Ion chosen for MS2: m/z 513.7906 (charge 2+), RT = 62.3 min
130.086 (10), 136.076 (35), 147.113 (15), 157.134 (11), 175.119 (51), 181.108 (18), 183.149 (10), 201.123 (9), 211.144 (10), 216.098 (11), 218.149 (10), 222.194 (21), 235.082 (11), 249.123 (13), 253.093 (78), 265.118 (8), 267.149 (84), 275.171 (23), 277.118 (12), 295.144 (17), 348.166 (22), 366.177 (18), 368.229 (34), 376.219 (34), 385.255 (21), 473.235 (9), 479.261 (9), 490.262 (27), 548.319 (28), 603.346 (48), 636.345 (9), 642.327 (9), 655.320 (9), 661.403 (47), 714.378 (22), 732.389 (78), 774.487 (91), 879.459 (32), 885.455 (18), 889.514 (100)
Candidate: HDILYPIR (99%)
Mods: none
Molecular formula: C48H75N13O12
Calculated monoisotopic mass: 1025.5658 Da
Precursor error: +0.8 ppm
Explained intensity: 51%
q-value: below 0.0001
Neutral mass: 1025.567 Da
Order not shown by the fragments: P6-I7
Marked peaks: 136.076 immonium Y; 175.119 y1+; 183.149 int(PI-CO); 211.144 int(PI); 235.082 b2-H2O+; 253.093 b2+; 348.166 b3-H2O+; 366.177 b3+; 368.229 y3-NH3+; 385.255 y3+; 479.261 b4+; 548.319 y4+; 642.327 b5+; 661.403 y5+; 774.487 y6+; 889.514 y7+
Further peaks fit a co-eluting peptide: FFELNTGAK, 2+, precursor 513.77. Ions: 147.113 y1+; 218.149 y2+; 275.171 y3+; 295.144 b2+; 376.219 y4+; 490.262 y5+; 603.346 y6+; 732.389 y7+; 879.459 y8+

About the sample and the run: The sample was prepared from Cajanus cajan. Sample conditions: material: leaf. The proteins had been digested by trypsin. The data come from Q Exactive HF.